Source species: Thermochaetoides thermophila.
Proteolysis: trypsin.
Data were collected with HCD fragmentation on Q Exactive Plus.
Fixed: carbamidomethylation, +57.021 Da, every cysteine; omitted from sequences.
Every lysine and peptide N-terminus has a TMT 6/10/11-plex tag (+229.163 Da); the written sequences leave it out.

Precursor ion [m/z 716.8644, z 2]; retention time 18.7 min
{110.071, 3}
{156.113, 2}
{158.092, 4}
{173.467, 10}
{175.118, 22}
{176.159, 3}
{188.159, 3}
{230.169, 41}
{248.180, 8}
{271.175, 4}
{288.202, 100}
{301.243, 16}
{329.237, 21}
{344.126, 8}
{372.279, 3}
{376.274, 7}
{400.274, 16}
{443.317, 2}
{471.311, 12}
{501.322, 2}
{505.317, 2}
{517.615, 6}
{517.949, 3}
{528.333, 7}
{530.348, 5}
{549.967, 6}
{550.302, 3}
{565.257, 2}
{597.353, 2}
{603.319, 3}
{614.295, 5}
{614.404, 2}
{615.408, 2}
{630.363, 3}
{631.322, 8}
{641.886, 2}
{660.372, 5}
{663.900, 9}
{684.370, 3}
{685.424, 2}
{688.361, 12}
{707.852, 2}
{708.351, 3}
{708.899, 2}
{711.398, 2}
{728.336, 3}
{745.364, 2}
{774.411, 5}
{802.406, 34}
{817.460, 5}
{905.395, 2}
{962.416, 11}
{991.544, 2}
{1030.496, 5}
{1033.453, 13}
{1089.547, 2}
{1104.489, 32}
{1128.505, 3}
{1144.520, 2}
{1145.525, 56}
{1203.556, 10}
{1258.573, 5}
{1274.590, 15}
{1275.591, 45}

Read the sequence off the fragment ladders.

The 2+ precursor ion, m/z 716.8644, has neutral mass 1431.714 Da.

y fragments, read from the C-terminus, starting with one water and one proton (19.018):
y1 175.118: +156.100 = R
y2 288.202: +113.084 = L/I
y? 631.322: +343.120 = a stretch that the mass alone does not identify
y? 745.364: +114.042 = N
y? 905.395: +160.031 = C(+57.02)
y? 962.416: +57.021 = G
y? 1033.453: +71.037 = A
y? 1104.489: +71.036 = A
Subtract the last y ion from the whole peptide (MH+): 328.23 = V with the terminal +229.16

Reading the b ions from the N-terminus, with a proton (1.007) as the start:
b1 329.237: +328.230 = V with the terminal +229.16
b2 400.274: +71.037 = A
b3 471.311: +71.037 = A
b4 528.333: +57.022 = G
b5 688.361: +160.028 = C(+57.02)
b6 802.406: +114.045 = N
b8 1030.496: +228.090 = a gap (could be M + P, or N + N, in either order)
b9 1145.525: +115.029 = D
Delta (MH+ - H2O - last b): 269.19 = a gap (could be L/I + R, in either order)

From these steps alone: VAAGCN[228.090 Da]DLR. Each L may be isoleucine.

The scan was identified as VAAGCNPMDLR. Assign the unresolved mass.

- PM: calculated 228.093, observed 228.090
Its calculated mass is 1431.717 Da, and the precursor gives 1431.714.

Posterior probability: 99%
Annotation: {"175.118": "y1", "288.202": "y2", "631.322": "y5", "745.364": "y6", "905.395": "y7", "962.416": "y8", "1033.453": "y9", "1104.489": "y10", "329.237": "b1", "400.274": "b2", "471.311": "b3", "528.333": "b4", "688.361": "b5", "802.406": "b6", "1030.496": "b8", "1145.525": "b9", "158.092": "y1-17", "271.175": "y2-17", "614.295": "y5-17", "728.336": "y6-17", "1128.505": "b9-17", "301.243": "a1", "372.279": "a2", "443.317": "a3", "660.372": "a5", "774.411": "a6", "707.852": "precursor-18^2", "708.351": "precursor-17^2", "344.126": "int. PMD", "230.169": "whole tag"}